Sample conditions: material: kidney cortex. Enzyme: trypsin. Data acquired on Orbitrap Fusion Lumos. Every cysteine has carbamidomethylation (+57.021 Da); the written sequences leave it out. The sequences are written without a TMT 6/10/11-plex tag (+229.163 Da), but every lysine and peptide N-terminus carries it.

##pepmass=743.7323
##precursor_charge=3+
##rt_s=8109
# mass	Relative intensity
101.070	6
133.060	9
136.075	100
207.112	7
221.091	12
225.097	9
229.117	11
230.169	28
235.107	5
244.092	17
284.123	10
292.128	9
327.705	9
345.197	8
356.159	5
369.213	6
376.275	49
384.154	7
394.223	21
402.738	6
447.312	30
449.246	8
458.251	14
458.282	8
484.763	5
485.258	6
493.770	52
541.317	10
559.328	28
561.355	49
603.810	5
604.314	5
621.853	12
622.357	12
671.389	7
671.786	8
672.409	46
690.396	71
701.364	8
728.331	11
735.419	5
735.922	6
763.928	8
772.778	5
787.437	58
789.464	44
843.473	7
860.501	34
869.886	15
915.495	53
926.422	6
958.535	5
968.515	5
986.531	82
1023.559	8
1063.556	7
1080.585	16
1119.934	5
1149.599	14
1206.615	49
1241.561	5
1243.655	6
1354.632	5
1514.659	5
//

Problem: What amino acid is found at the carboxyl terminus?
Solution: Residue: lysine (K).

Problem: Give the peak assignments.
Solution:
| m/z | ion |
|---|---|
| 376.275 | y1 |
| 447.312 | y2 |
| 561.355 | y3 |
| 690.396 | y4 |
| 789.464 | y5 |
| 860.501 | y6 |
| 1023.559 | y7 |
| 1080.585 | y8 |
| 1243.655 | y9 |
| 345.197 | b1 |
| 458.282 | b2 |
| 559.328 | b3 |
| 672.409 | b4 |
| 787.437 | b5 |
| 915.495 | b6 |
| 986.531 | b7 |
| 1149.599 | b8 |
| 1206.615 | b9 |
| 843.473 | y6-NH3 |
| 1063.556 | y8-NH3 |
| 541.317 | b3-H2O |
| 968.515 | b7-H2O |
| 958.535 | a7 |
| 207.112 | internal-AY-CO |
| 221.091 | internal-YG |
| 229.117 | internal-LD |
| 235.107 | internal-AY |
| 244.092 | internal-DQ |
| 292.128 | internal-AYG |
| 384.154 | internal-YGY |
| 101.070 | Q immonium |
| 136.075 | Y immonium |
| 230.169 | intact tag |

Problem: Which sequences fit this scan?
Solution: DLTLDQAYGYAVENAK
Certainty: 0.99

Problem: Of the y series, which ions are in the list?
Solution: y1, y2, y3, y4, y5, y6, y7, y8 and y9.

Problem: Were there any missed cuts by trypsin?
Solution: None were missed.

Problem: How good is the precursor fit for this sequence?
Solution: The expected m/z is 743.7316, making the error +0.9 ppm.

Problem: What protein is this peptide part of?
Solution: Tryptophan--tRNA ligase, cytoplasmic (WARS1, A0ABI7XNA1), residues 210 to 225.